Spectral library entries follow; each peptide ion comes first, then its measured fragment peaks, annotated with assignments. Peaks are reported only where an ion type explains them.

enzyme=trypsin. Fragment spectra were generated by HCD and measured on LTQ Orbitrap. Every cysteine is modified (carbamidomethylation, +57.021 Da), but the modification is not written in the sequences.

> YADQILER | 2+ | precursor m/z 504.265
136.076 | 100 [imm(Y)]
773.416 | 39 [y6]
207.113 | 35 [a2]
844.454 | 23 [y7]
175.120 | 15 [y1]
235.107 | 13 [b2]
658.392 | 13 [y5]
530.330 | 11 [y4]
417.246 | 11 [y3]
244.093 | 7 [internal-DQ]
215.140 | 5 [internal-LE-CO]
641.364 | 5 [y5-NH3]
304.162 | 5 [y2]
350.135 | 4 [b3]
243.135 | 4 [internal-LE]
Posterior probability: 99%